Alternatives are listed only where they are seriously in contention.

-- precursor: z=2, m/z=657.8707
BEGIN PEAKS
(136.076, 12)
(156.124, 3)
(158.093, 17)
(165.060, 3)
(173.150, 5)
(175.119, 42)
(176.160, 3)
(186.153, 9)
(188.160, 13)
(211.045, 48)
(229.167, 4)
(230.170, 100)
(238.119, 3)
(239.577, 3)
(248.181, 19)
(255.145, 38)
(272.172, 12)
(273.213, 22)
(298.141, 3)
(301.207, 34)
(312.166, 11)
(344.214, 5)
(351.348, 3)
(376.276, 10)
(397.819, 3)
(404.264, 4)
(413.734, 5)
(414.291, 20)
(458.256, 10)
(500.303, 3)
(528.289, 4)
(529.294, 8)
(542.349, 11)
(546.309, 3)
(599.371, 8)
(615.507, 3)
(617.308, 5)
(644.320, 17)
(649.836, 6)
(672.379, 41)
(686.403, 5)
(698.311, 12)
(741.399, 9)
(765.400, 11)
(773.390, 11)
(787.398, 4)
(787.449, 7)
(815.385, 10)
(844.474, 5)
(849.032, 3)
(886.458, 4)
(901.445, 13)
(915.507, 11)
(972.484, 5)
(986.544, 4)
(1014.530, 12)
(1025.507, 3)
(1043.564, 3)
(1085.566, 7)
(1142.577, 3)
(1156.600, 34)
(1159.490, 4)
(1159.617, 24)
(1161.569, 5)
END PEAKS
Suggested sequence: [TMT6plex]-ALQGSTGAAGPR (99%)
Error: +1.1 ppm
Share of listed intensity explained: 50%
Bonds covered: 11 of 11
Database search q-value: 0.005
Neutral mass: 1313.727 Da
Peak identities: y1 at 175.12, y2 at 272.17, y6 at 528.29, y9 at 773.39, y10 at 901.45, y11 at 1014.53, b1 at 301.21, b2 at 414.29, b3 at 542.35, b4 at 599.37, b5 at 686.40, b6 at 787.45, b7 at 844.47, b8 at 915.51, b9 at 986.54, b10 at 1043.56, y1-NH3 at 158.09, y2-NH3 at 255.15, y3-NH3 at 312.17, a1 at 273.21, intact tag at 230.17

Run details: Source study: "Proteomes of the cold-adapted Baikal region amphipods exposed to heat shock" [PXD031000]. Conditions of this sample: organism: Eulimnogammarus cyaneus; material: whole body; mixed conditions: heat shock (24.6 °C, 24 h), control 6 °C before and after exposition, pooled reference. Digestion enzyme: trypsin. The mass spectrometer was Q Exactive. Multiply charged fragments may be listed at their singly charged m/z, since the data were charge-deconvoluted.